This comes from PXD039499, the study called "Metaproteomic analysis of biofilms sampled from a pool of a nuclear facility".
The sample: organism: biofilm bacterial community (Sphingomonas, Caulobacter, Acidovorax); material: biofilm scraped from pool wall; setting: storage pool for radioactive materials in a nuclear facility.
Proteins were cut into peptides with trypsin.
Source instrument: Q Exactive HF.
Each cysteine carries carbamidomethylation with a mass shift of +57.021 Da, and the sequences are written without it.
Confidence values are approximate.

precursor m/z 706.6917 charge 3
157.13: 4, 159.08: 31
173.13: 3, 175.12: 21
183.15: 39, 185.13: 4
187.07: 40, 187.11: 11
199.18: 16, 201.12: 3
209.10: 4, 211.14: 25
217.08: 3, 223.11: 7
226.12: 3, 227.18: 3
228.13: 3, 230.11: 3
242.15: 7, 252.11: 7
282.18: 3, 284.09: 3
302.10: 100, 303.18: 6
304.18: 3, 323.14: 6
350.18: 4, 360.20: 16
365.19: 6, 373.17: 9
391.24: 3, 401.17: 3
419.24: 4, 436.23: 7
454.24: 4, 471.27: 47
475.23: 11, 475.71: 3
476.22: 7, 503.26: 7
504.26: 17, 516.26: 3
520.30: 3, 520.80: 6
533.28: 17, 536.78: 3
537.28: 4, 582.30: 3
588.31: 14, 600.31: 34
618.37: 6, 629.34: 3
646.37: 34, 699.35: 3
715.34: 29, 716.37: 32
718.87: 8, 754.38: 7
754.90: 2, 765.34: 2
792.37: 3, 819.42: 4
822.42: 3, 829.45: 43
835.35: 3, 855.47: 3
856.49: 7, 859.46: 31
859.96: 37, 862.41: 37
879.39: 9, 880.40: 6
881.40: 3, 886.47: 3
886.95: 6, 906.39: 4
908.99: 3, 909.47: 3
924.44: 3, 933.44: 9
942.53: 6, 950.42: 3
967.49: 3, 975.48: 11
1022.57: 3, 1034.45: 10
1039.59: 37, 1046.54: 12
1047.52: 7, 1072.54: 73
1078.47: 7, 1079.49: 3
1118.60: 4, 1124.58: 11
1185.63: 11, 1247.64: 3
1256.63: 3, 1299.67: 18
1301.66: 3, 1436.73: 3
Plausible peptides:
1. DADVPIAHNLPLFDEPAQR (confidence 99%)
PTMs: none | Elemental formula: C94H144N26O30 | Mass error: -0.4 ppm | Matched intensity: 64% | Residues the ladder does not order: D1-A2, P5-A7, P16-A17
What each peak is: y1 at 175.12; y2 at 303.18; y4 at 471.27; y5 at 600.31; y6 at 715.34; y7 at 862.41; y8 at 975.48; y9 at 1072.54; y9++ at 536.78; y10 at 1185.63; y11 at 1299.67; y12 at 1436.73; y12++ at 718.87; y15++ at 859.46; y16++ at 908.99; b2 at 187.07; b3 at 302.10; b4 at 401.17; b9 at 933.44; b10 at 1046.54; y4-NH3 at 454.24; y5-H2O at 582.30; b3-H2O at 284.09; a2 at 159.08; a4 at 373.17; int IA-CO at 157.13; int PI-CO at 183.15; int IA at 185.13; int AH at 209.10; int PI at 211.14; int NL at 228.13; int HN at 252.11; int PIA at 282.18; int AHN at 323.14; int HNL at 365.19; int PIAH at 419.24; int IAHN at 436.23; int PIAHN at 533.28; int PIAHNL at 646.37; y9++ isotope at 537.28; y15++ isotope at 859.96